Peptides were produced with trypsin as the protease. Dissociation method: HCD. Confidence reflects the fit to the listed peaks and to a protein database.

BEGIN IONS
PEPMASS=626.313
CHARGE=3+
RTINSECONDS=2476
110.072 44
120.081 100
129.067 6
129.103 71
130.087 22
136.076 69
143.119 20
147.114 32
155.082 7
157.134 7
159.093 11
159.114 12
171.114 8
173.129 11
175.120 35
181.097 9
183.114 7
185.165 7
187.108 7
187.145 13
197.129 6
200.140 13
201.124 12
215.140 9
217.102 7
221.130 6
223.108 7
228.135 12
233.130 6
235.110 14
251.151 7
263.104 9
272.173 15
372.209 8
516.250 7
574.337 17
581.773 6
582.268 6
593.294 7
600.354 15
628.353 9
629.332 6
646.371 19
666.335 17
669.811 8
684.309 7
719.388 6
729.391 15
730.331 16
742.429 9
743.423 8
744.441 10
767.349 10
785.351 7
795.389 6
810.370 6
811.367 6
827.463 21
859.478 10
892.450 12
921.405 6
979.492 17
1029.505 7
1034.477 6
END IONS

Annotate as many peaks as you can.
110.072 is imm H, 120.081 is imm F, 136.076 is imm Y, 175.120 is y(1), 251.151 is b(2), 272.173 is y(2), 600.354 is y(5), 684.309 is b(6), 729.391 is y(6), 767.349 is b(7)-H2O, 785.351 is b(7), 892.450 is y(7), 979.492 is y(8)

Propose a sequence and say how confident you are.
LHDGNFTLSYETNIPR
Conf.: almost certain, 99%

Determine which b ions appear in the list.
b2, b6 and b7.